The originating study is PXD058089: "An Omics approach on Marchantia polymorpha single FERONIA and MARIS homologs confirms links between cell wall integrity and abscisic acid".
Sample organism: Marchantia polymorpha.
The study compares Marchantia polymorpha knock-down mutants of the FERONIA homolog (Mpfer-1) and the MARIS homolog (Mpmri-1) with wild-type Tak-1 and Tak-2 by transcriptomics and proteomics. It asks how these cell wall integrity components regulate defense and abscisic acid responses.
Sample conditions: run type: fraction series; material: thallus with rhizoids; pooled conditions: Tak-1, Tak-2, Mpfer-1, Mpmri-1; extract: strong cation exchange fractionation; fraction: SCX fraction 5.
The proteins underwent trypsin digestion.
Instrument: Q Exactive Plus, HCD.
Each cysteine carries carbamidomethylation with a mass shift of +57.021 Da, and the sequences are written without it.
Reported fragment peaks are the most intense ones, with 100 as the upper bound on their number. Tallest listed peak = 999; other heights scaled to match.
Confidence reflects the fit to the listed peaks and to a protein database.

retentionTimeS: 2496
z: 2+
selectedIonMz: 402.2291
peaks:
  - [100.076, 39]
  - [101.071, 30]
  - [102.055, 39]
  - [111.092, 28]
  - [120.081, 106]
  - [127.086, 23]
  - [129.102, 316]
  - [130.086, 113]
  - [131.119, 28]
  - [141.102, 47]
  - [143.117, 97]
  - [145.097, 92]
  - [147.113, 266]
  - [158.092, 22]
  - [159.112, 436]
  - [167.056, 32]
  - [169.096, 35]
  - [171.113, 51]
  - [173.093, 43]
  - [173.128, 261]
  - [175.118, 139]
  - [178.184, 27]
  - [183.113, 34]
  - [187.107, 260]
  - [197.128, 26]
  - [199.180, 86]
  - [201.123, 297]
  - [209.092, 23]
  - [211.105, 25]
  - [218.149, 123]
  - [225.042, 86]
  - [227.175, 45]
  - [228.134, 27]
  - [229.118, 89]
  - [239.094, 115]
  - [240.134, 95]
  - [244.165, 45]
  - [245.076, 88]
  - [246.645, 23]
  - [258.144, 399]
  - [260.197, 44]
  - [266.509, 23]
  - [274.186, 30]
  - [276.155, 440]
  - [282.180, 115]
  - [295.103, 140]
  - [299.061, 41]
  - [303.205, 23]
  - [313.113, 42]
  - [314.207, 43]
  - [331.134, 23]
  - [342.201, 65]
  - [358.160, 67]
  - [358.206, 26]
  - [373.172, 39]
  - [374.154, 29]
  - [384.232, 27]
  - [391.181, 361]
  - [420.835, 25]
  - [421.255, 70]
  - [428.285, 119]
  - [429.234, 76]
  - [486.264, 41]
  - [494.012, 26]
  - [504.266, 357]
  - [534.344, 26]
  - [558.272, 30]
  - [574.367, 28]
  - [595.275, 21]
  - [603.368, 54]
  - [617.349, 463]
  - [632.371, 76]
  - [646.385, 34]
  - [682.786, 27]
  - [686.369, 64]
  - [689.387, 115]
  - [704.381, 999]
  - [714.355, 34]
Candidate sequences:
#1 VSLLDEK	99%
Modifications: none
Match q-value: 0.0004
Precursor neutral mass: 802.444 Da
Residues the ladder does not order: none
Annotated peaks: 147.113 y(1), 276.155 y(2), 391.181 y(3), 504.266 y(4), 617.349 y(5), 704.381 y(6), 187.107 b(2), 129.102 y(1)-H2O, 130.086 y(1)-NH3, 258.144 y(2)-H2O, 373.172 y(3)-H2O, 374.154 y(3)-NH3, 686.369 y(6)-H2O, 169.096 b(2)-H2O, 282.180 b(3)-H2O, 159.112 a(2), 173.128 int SL-CO, 183.113 int SL-H2O, 199.180 int LL-CO, 201.123 int SL, 227.175 int LL, 229.118 int LD, 245.076 int DE, 314.207 int SLL, 342.201 int LLD, 358.160 int LDE, 429.234 int SLLD, 102.055 imm. E